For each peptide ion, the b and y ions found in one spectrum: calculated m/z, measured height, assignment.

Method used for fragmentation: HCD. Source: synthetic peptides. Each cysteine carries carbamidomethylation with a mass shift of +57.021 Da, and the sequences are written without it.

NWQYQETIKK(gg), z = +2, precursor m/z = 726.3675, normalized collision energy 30
m=261.156 i=0.36 <y1>;
m=301.130 i=0.54 <b2>;
m=389.251 i=0.73 <y2>;
m=429.188 i=0.58 <b3>;
m=430.745 i=0.01 <y6²⁺>;
m=502.335 i=0.19 <y3>;
m=512.277 i=0.01 <y7²⁺>;
m=576.306 i=0.03 <y8²⁺>;
m=592.251 i=0.12 <b4>;
m=603.382 i=0.29 <y4>;
m=669.346 i=0.12 <y9²⁺>;
m=720.310 i=0.03 <b5>;
m=732.425 i=0.33 <y5>;
m=849.353 i=0.02 <b6>;
m=860.484 i=0.35 <y6>;
m=950.400 i=0.02 <b7>;
m=1023.547 i=1.00 <y7>;
m=1151.605 i=0.45 <y8>

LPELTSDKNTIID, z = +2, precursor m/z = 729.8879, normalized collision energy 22
m=134.045 i=0.03 <y1>;
m=211.144 i=0.07 <b2>;
m=247.129 i=0.59 <y2>;
m=340.187 i=0.15 <b3>;
m=360.213 i=0.02 <y3>;
m=453.271 i=0.13 <b4>;
m=499.761 i=0.01 <b9²⁺>;
m=550.285 i=0.22 <b10²⁺>;
m=554.318 i=0.12 <b5>;
m=575.304 i=0.01 <y5>;
m=606.827 i=0.75 <b11²⁺>;
m=641.350 i=0.06 <b6>;
m=663.369 i=1.00 <b12²⁺>;
m=673.346 i=0.44 <y12²⁺>;
m=703.398 i=0.05 <y6>;
m=756.377 i=0.07 <b7>;
m=818.425 i=0.03 <y7>;
m=884.472 i=0.04 <b8>;
m=905.457 i=0.10 <y8>;
m=998.515 i=0.02 <b9>;
m=1006.505 i=0.15 <y9>;
m=1099.563 i=0.13 <b10>;
m=1119.589 i=0.07 <y10>;
m=1212.647 i=0.46 <b11>;
m=1248.632 i=0.07 <y11>

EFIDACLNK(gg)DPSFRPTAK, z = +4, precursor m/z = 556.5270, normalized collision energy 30
m=147.113 i=0.05 <y1>;
m=218.150 i=0.01 <y2>;
m=277.118 i=0.07 <b2>;
m=416.250 i=0.03 <y4>;
m=452.256 i=1.00 <y8²⁺>;
m=496.604 i=0.01 <y12³⁺>;
m=509.769 i=0.08 <y9²⁺>;
m=549.947 i=0.19 <y13³⁺>;
m=572.352 i=0.01 <y5>;
m=573.626 i=0.14 <y14³⁺>;
m=611.969 i=0.21 <y15³⁺>;
m=630.838 i=0.14 <y10²⁺>;
m=649.663 i=0.05 <y16³⁺>;
m=687.860 i=0.38 <y11²⁺>;
m=719.420 i=0.03 <y6>;
m=744.402 i=0.35 <y12²⁺>;
m=806.452 i=0.05 <y7>;
m=824.417 i=0.22 <y13²⁺>;
m=859.936 i=0.11 <y14²⁺>;
m=903.505 i=0.25 <y8>;
m=917.449 i=0.14 <y15²⁺>;
m=1018.532 i=0.05 <y9>

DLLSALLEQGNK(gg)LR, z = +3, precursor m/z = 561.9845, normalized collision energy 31
m=175.119 i=0.16 <y1>;
m=229.118 i=1.00 <b2>;
m=288.203 i=0.15 <y2>;
m=342.202 i=0.17 <b3>;
m=351.206 i=0.02 <y5²⁺>;
m=415.236 i=0.07 <y6²⁺>;
m=429.234 i=0.06 <b4>;
m=479.757 i=0.09 <y7²⁺>;
m=500.271 i=0.02 <b5>;
m=530.341 i=0.10 <y3>;
m=536.299 i=0.27 <y8²⁺>;
m=592.841 i=0.28 <y9²⁺>;
m=613.356 i=0.04 <b6>;
m=628.359 i=0.23 <y10²⁺>;
m=644.384 i=0.14 <y4>;
m=671.875 i=0.49 <y11²⁺>;
m=701.405 i=0.68 <y5>;
m=728.418 i=0.39 <y12²⁺>;
m=755.417 i=0.02 <b13²⁺>;
m=829.464 i=0.61 <y6>;
m=958.506 i=0.77 <y7>;
m=1071.591 i=0.35 <y8>;
m=1184.675 i=0.04 <y9>;
m=1255.712 i=0.01 <y10>

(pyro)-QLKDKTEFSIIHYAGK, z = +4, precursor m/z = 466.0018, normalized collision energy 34
m=147.113 i=0.35 <y1>;
m=204.134 i=0.55 <y2>;
m=225.123 i=0.10 <b2>;
m=275.171 i=0.55 <y3>;
m=288.150 i=0.45 <y5²⁺>;
m=344.692 i=0.17 <y6²⁺>;
m=349.198 i=0.16 <b6²⁺>;
m=401.235 i=0.08 <y7²⁺>;
m=413.719 i=0.16 <b7²⁺>;
m=438.235 i=1.00 <y4>;
m=444.751 i=0.33 <y8²⁺>;
m=468.245 i=0.56 <b4>;
m=475.258 i=0.16 <b12³⁺>;
m=518.285 i=0.31 <y9²⁺>;
m=530.769 i=0.14 <b9²⁺>;
m=572.298 i=0.09 <b15³⁺>;
m=575.294 i=0.73 <y5>;
m=587.311 i=0.15 <b10²⁺>;
m=596.340 i=0.25 <b5>;
m=643.853 i=0.08 <b11²⁺>;
m=688.378 i=0.46 <y6>;
m=697.388 i=0.07 <b6>;
m=712.383 i=0.17 <b12²⁺>;
m=801.462 i=0.13 <y7>;
m=826.430 i=0.11 <b7>;
m=888.494 i=0.23 <y8>;
m=1060.531 i=0.18 <b9>;
m=1173.615 i=0.25 <b10>;
m=1286.699 i=0.08 <b11>

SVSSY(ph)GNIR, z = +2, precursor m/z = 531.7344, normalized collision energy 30
m=175.119 i=0.08 <y1>;
m=187.108 i=0.25 <b2>;
m=274.140 i=0.05 <b3>;
m=288.203 i=0.02 <y2>;
m=395.168 i=0.14 <y6²⁺>;
m=438.684 i=0.27 <y7²⁺>;
m=459.267 i=0.12 <y4>;
m=702.297 i=0.23 <y5>;
m=789.329 i=0.23 <y6>;
m=876.361 i=1.00 <y7>

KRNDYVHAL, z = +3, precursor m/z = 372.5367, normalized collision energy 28
m=132.102 i=0.50 <y1>;
m=143.105 i=0.01 <b2²⁺>;
m=200.127 i=0.01 <b3²⁺>;
m=203.139 i=0.38 <y2>;
m=257.640 i=0.18 <b4²⁺>;
m=285.203 i=0.02 <b2>;
m=301.668 i=0.02 <y5²⁺>;
m=339.172 i=0.04 <b5²⁺>;
m=340.198 i=0.34 <y3>;
m=388.706 i=0.14 <b6²⁺>;
m=399.246 i=0.02 <b3>;
m=439.266 i=0.21 <y4>;
m=457.236 i=1.00 <b7²⁺>;
m=492.754 i=0.20 <b8²⁺>;
m=494.254 i=0.18 <y8²⁺>;
m=514.273 i=0.13 <b4>;
m=602.330 i=0.14 <y5>;
m=677.337 i=0.16 <b5>;
m=717.357 i=0.02 <y6>;
m=776.405 i=0.34 <b6>

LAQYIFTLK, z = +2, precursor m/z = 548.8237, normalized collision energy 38
m=147.113 i=0.45 <y1>;
m=185.128 i=0.45 <b2>;
m=260.197 i=0.42 <y2>;
m=311.202 i=0.01 <y5²⁺>;
m=313.187 i=0.21 <b3>;
m=361.245 i=0.66 <y3>;
m=476.250 i=0.10 <b4>;
m=508.313 i=1.00 <y4>;
m=621.397 i=0.48 <y5>;
m=784.460 i=0.54 <y6>;
m=912.519 i=0.19 <y7>;
m=983.556 i=0.23 <y8>

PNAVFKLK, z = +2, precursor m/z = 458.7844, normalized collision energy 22
m=147.113 i=0.26 <y1>;
m=212.103 i=0.71 <b2>;
m=260.197 i=0.13 <y2>;
m=283.140 i=0.43 <b3>;
m=382.208 i=0.25 <b4>;
m=388.292 i=0.08 <y3>;
m=410.258 i=0.14 <y7²⁺>;
m=529.277 i=0.08 <b5>;
m=535.360 i=0.54 <y4>;
m=634.429 i=0.47 <y5>;
m=657.372 i=0.12 <b6>;
m=705.466 i=1.00 <y6>;
m=770.456 i=0.18 <b7>;
m=819.509 i=0.87 <y7>

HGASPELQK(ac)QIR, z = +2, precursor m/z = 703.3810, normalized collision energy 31
m=175.119 i=0.12 <y1>;
m=195.088 i=0.61 <b2>;
m=266.125 i=0.25 <b3>;
m=288.203 i=0.02 <y2>;
m=353.157 i=0.33 <b4>;
m=495.754 i=0.02 <b9²⁺>;
m=527.306 i=0.14 <y8²⁺>;
m=570.822 i=0.02 <y9²⁺>;
m=579.252 i=0.03 <b6>;
m=586.367 i=0.04 <y4>;
m=692.336 i=0.03 <b7>;
m=714.426 i=0.11 <y5>;
m=820.395 i=0.03 <b8>;
m=827.510 i=0.19 <y6>;
m=956.552 i=0.07 <y7>;
m=1053.605 i=1.00 <y8>;
m=1118.559 i=0.03 <b10>;
m=1140.637 i=0.58 <y9>;
m=1211.674 i=0.57 <y10>;
m=1268.696 i=0.83 <y11>